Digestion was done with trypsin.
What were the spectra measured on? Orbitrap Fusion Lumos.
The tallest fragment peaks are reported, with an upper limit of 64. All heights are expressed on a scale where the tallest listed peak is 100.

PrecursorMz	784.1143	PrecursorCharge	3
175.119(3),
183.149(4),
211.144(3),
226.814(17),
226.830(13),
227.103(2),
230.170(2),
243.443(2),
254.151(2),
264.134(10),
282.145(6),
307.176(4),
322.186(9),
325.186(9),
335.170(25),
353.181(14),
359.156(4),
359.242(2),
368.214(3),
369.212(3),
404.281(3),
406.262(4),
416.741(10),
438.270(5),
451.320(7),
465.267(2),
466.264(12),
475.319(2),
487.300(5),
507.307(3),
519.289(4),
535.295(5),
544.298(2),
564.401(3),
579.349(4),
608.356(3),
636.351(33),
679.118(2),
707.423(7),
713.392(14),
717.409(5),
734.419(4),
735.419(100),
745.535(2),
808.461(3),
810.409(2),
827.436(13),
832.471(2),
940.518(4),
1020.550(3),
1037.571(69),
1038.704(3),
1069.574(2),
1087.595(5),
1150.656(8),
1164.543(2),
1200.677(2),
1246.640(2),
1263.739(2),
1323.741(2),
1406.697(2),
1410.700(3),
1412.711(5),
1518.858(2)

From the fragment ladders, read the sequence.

A neutral mass of 2349.321 Da follows from the precursor at m/z 784.1143 with charge 3+.

Beginning at water plus a proton (19.018), read the y ions from the C-terminus:
y1 175.119: +156.101 = R
y3 359.242: +184.123 = a gap consistent with A + L/I
y4 487.300: +128.058 = Q
y6 713.392: +226.092 = a gap consistent with E + P
y7 827.436: +114.044 = N
y8 940.518: +113.082 = L/I
y9 1037.571: +97.053 = P
y10 1150.656: +113.085 = L/I
y11 1263.739: +113.083 = L/I
y? 1518.858: +255.119 = a gap, left open
The gap from the last y ion to the whole peptide (MH+) is 831.47, which corresponds to a gap, left open

b ladder, starting at 1.007 for a proton, read from the N-terminus:
b1 406.262: +405.255 = T with the terminal +304.21
b2 507.307: +101.045 = T
b3 636.351: +129.044 = perhaps E
b4 735.419: +99.068 = V
b5 832.471: +97.052 = P
b? 1087.595: +255.124 = a gap, left open
b? 1200.677: +113.082 = L/I

Together the steps give (+304.21)-TT[129.044 Da]VP[255.124 Da]LLPLN[226.092 Da]Q[184.123 Da]R, with each open stretch written as its mass. Read L as L or I.

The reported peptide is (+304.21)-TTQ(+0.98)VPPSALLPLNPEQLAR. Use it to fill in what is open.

- Q(+0.98): calculated 129.043, observed 129.044
- PSA: calculated 255.122, observed 255.124
- PE: calculated 226.095, observed 226.092
- LA: calculated 184.121, observed 184.123
Calculated mass 2349.323 Da; observed 2349.321 Da.

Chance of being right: 99%
Fragment annotation: y1 175.119, internal LP-CO 183.149, internal LP 211.144, internal PE 227.103, internal PPS-H2O 264.134, internal PPS 282.145, internal PLN 325.186, internal PPSA 353.181, y3 359.242, internal PSAL 369.212, b1 406.262, internal LPLN 438.270, internal PPSAL 466.264, y4 487.300, b2 507.307, y9++ 519.289, internal PPSALL 579.349, a3 608.356, b3 636.351, a4 707.423, y6 713.392, b4-H2O 717.409, b4 735.419, y15++ 808.461, y7-NH3 810.409, y7 827.436, b5 832.471, y8 940.518, y9-NH3 1020.550, y9 1037.571, b8-H2O 1069.574, b8 1087.595, y10 1150.656, b9 1200.677, y11 1263.739, y14 1518.858